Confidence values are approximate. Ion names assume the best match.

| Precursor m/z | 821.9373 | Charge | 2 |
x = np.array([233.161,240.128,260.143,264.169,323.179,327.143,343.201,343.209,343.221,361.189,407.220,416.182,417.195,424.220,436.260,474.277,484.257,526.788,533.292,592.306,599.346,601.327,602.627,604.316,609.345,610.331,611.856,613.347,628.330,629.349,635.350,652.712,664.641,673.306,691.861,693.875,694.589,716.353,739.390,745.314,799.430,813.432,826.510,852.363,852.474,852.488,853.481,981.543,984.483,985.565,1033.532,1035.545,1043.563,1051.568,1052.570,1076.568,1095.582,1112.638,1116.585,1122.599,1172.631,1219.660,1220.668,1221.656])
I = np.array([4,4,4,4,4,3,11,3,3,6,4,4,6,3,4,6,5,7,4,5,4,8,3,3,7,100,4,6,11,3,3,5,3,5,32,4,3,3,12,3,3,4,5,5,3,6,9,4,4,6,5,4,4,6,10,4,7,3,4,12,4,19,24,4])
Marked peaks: 233.16: a2, 424.22: b3, 474.28: y3, 592.31: b5, 610.33: y10^2, 691.86: y11^2, 739.39: y5, 852.47: y6, 1051.57: y8, 1122.60: y9, 1219.66: y10, 1220.67: y10 M+1
Top hit: FLYPAAQLQHLWR
Reliability: 99%
Modifications: none | Precursor mass error: -10.9 ppm | Share of listed intensity explained: 48% | Backbone bonds with an ion: 7 of 12 | Order not fixed by the main ion series: F1-L2, A6-Q7, Q9-H10, L11-R13

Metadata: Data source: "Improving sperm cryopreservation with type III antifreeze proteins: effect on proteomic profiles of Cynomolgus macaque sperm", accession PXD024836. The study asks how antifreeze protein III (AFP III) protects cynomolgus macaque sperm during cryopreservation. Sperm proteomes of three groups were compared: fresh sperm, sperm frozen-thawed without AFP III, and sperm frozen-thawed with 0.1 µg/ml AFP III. Proteolytic enzyme: trypsin. Acquired on timsTOF Pro.